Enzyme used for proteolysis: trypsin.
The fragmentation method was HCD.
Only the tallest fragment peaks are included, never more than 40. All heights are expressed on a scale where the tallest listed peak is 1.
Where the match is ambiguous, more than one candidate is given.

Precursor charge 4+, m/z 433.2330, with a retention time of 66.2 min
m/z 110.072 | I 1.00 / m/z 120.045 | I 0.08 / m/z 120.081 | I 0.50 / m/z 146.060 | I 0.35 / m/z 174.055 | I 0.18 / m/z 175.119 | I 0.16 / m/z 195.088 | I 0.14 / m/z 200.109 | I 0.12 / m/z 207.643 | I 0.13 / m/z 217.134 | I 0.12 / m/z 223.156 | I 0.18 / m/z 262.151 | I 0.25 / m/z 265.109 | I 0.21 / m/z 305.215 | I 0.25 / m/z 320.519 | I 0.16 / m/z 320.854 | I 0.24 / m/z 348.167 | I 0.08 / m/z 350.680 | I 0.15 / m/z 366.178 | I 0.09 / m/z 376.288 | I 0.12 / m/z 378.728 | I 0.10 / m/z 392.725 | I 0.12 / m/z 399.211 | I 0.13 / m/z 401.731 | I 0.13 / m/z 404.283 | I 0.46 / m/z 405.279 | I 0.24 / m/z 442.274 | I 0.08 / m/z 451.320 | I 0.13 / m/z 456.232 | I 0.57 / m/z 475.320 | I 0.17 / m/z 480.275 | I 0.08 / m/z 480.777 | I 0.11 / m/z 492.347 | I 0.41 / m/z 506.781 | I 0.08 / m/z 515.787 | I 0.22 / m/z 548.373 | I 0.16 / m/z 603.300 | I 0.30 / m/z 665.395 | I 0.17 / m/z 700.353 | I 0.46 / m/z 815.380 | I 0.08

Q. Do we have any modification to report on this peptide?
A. Yes. On the peptide: a TMTpro tag on the N-terminus and oxidation to kynurenine on W3.

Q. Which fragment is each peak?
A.
m/z 175.119: y1
m/z 262.151: y2
m/z 399.211: y3
m/z 200.109: y3++
m/z 456.232: y4
m/z 603.300: y5
m/z 700.353: y6
m/z 350.680: y6++
m/z 815.380: y7
m/z 404.283: b1
m/z 475.320: b2
m/z 665.395: b3
m/z 401.731: b4++
m/z 515.787: b6++
m/z 392.725: b4-H2O++
m/z 506.781: b6-H2O++
m/z 376.288: a1
m/z 195.088: internal-GH
m/z 366.178: internal-HID
m/z 110.072: Imm-H
m/z 120.081: Imm-F
m/z 305.215: cleaved tag

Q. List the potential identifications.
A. [TMTpro]-VAW[Trp->Kynurenin]HIDPFGHSR, fairly confident, 90%

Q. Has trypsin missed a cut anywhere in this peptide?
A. There are none.

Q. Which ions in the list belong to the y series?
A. y1, y2, y3, y4, y5, y6 and y7.

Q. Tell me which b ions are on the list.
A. b1, b2, b3, b4 and b6.